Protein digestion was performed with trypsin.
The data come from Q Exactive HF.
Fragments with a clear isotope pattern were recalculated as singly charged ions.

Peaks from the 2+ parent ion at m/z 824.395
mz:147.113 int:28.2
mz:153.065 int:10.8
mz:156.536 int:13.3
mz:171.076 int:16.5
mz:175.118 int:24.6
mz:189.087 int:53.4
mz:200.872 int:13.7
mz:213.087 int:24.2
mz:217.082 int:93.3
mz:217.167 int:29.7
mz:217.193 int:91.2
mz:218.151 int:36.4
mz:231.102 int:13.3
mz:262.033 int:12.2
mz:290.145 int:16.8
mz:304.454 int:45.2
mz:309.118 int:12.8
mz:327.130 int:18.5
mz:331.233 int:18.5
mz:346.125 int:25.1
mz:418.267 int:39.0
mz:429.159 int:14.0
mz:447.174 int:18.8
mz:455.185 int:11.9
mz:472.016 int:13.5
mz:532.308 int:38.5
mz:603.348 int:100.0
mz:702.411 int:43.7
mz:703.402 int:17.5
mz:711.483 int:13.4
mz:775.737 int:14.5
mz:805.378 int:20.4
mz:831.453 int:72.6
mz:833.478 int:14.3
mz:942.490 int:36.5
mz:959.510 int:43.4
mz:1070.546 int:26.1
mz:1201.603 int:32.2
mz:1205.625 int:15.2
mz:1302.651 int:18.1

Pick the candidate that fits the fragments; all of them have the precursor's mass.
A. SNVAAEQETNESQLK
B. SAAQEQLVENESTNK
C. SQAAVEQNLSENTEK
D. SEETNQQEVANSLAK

D. Matches (b and y ions) = 1 for A, 1 for B, 1 for C and 14 for D.

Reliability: secure, 99%
Explained peaks: y1+ 147.113; a2+ 189.087; b2+ 217.082; y2+ 218.151; y3+ 331.233; b3+ 346.125; y4+ 418.267; b4-H2O+ 429.159; b4+ 447.174; y5+ 532.308; y6+ 603.348; y7+ 702.411; y8+ 831.453; y9-NH3+ 942.490; y9+ 959.510; y10-NH3+ 1070.546; y11+ 1201.603; y12+ 1302.651